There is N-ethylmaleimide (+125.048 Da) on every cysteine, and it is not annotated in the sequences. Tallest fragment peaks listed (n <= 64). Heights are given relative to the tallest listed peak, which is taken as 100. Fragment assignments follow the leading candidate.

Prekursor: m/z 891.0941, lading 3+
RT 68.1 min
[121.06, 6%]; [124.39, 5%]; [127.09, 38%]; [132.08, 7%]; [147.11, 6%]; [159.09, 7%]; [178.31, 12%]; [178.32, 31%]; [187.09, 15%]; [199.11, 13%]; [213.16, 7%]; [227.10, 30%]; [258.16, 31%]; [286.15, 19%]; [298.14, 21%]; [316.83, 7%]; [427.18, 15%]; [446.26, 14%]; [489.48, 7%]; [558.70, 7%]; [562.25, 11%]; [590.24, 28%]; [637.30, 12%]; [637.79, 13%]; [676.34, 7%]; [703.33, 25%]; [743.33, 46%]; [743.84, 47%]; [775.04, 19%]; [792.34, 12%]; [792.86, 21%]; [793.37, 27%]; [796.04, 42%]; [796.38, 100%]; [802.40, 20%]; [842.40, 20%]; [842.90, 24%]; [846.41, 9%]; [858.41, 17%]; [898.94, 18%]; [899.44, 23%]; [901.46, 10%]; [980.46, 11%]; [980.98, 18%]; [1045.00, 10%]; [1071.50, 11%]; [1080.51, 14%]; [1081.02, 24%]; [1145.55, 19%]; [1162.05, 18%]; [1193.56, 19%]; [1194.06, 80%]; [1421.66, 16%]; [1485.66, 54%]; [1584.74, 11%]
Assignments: 147.11 is y1, 446.26 is y4, 1145.55 is y10, 637.30 is y12++, 1485.66 is y14, 743.33 is y14++, 1584.74 is y15, 792.86 is y15++, 842.40 is y16++, 898.94 is y17++, 980.46 is y18++, 1045.00 is y19++, 1080.51 is y20++, 1193.56 is y22++, 796.04 is y22+++, 286.15 is b2, 1421.66 is y14-CH4SO, 1071.50 is y20-H2O++, 258.16 is a2, 298.14 is internal-PEA, 427.18 is internal-PEAE, 590.24 is internal-PEAEY, 703.33 is internal-PEAEYI, 159.09 is imm(W), 743.84 is y14++ 13C, 793.37 is y15++ 13C, 796.38 is y22+++ 13C, 842.90 is y16++ 13C, 899.44 is y17++ 13C, 1081.02 is y20++ 13C
Top candidate: VWPEAEYIVVPDAGHSAM(+15.99)EQGIEK [99%]
Formula: C119H179N29O39S
Mass error: -1.2 ppm
Measured neutral mass: 2670.260 Da
Order taken from the database: V1-W2, P3-E4, P11-D12, A13-G14, H15-Q20, G21-E23

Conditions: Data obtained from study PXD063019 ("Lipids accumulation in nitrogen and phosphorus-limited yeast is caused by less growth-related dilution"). Organisms in this study: Yarrowia lipolytica and Rhodotorula toruloides. Proteolysis was carried out with trypsin. The data were collected using HCD fragmentation.